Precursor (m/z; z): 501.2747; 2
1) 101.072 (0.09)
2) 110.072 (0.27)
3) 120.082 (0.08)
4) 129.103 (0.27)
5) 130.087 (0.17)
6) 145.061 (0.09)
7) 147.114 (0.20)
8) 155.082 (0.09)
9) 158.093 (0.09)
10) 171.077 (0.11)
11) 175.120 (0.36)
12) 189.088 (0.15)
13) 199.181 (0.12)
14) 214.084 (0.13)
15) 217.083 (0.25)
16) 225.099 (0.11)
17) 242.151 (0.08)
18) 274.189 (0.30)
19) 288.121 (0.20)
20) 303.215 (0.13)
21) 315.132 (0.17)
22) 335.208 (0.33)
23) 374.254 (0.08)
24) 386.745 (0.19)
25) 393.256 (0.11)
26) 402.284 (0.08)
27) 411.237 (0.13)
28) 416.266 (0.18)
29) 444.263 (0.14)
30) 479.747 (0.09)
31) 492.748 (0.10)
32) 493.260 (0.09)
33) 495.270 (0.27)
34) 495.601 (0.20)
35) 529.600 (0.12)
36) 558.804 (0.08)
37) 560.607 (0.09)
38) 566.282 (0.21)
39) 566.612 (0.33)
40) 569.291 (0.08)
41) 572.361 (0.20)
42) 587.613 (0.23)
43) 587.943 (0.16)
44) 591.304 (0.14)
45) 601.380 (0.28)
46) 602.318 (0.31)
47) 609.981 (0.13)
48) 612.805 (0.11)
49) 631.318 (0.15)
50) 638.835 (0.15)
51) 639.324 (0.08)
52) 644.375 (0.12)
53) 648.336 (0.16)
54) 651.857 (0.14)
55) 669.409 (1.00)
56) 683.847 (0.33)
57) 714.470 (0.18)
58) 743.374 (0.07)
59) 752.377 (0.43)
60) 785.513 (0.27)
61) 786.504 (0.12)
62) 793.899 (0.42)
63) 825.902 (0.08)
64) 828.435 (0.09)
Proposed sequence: SGSTPGVIAGR
Confidence in the match: confident, 99%
Modifications: none; Precursor error: +4.7 ppm; Explained intensity: 22%; Taxon: Acididesulfobacillus acetoxydans; Precursor neutral mass: 1000.535 Da
Labelled peaks:
1) 101.072 (0.09) <none>
2) 110.072 (0.27) <none>
3) 120.082 (0.08) <none>
4) 129.103 (0.27) <none>
5) 130.087 (0.17) <none>
6) 145.061 (0.09) <b(2)>
7) 147.114 (0.20) <none>
8) 155.082 (0.09) <none>
9) 158.093 (0.09) <y(1)-NH3>
10) 171.077 (0.11) <none>
11) 175.120 (0.36) <y(1)>
12) 189.088 (0.15) <none>
13) 199.181 (0.12) <none>
14) 214.084 (0.13) <b(3)-H2O>
15) 217.083 (0.25) <none>
16) 225.099 (0.11) <none>
17) 242.151 (0.08) <int. IAG>
18) 274.189 (0.30) <none>
19) 288.121 (0.20) <none>
20) 303.215 (0.13) <none>
21) 315.132 (0.17) <b(4)-H2O>
22) 335.208 (0.33) <y(7)²⁺>
23) 374.254 (0.08) <none>
24) 386.745 (0.19) <none>
25) 393.256 (0.11) <none>
26) 402.284 (0.08) <none>
27) 411.237 (0.13) <none>
28) 416.266 (0.18) <y(4)>
29) 444.263 (0.14) <none>
30) 479.747 (0.09) <none>
31) 492.748 (0.10) <none>
32) 493.260 (0.09) <none>
33) 495.270 (0.27) <none>
34) 495.601 (0.20) <none>
35) 529.600 (0.12) <none>
36) 558.804 (0.08) <none>
37) 560.607 (0.09) <none>
38) 566.282 (0.21) <none>
39) 566.612 (0.33) <none>
40) 569.291 (0.08) <none>
41) 572.361 (0.20) <y(6)>
42) 587.613 (0.23) <none>
43) 587.943 (0.16) <none>
44) 591.304 (0.14) <none>
45) 601.380 (0.28) <none>
46) 602.318 (0.31) <none>
47) 609.981 (0.13) <none>
48) 612.805 (0.11) <none>
49) 631.318 (0.15) <none>
50) 638.835 (0.15) <none>
51) 639.324 (0.08) <none>
52) 644.375 (0.12) <none>
53) 648.336 (0.16) <none>
54) 651.857 (0.14) <none>
55) 669.409 (1.00) <y(7)>
56) 683.847 (0.33) <none>
57) 714.470 (0.18) <none>
58) 743.374 (0.07) <none>
59) 752.377 (0.43) <none>
60) 785.513 (0.27) <none>
61) 786.504 (0.12) <none>
62) 793.899 (0.42) <none>
63) 825.902 (0.08) <none>
64) 828.435 (0.09) <none>

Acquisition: Source species: Acididesulfobacillus acetoxydans. Sample details: strain: DSM 29876; material: cells; medium: anoxic basal medium with glycerol and yeast extract; time: mid-exponential phase; treatment: sulfate as electron acceptor (20 mM sulfate). Protein digestion was performed with trypsin. How were the spectra acquired? On Orbitrap Exploris 480, using HCD.